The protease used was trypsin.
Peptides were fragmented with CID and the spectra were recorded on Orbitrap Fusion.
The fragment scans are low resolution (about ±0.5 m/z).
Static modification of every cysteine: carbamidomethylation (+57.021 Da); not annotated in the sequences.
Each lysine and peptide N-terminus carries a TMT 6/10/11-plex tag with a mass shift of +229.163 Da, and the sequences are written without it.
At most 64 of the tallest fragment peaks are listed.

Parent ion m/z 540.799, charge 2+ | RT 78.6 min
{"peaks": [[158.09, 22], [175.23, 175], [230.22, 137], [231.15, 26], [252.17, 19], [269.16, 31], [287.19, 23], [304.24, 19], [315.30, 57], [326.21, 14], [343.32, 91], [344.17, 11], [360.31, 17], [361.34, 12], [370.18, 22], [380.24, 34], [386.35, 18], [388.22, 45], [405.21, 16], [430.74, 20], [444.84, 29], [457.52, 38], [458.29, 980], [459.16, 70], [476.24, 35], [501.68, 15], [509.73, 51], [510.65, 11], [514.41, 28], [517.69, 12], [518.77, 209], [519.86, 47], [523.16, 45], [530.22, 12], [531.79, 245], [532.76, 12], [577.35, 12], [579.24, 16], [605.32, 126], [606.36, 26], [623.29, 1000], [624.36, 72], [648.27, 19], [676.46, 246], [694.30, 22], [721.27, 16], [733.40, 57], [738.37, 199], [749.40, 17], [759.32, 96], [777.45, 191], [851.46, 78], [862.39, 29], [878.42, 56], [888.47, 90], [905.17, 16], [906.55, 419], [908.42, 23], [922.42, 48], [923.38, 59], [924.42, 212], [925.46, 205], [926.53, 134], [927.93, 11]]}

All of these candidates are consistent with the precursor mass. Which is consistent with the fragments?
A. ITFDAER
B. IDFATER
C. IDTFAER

Choose B, IDFATER.

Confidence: 0.99
Peak annotations: y1-NH3 158.09 | y1 175.23 | y2-NH3 287.19 | a1 315.30 | b1 343.32 | y3-NH3 388.22 | y3 405.21 | b2 458.29 | y4 476.24 | p-H2O++ 531.79 | b3 or y5-H2O 605.32 | y5 623.29 | y5 iso1 624.36 | b4 676.46 | y6 738.37 | b5-H2O 759.32 | b5 777.45 | b6-H2O 888.47 | b6 906.55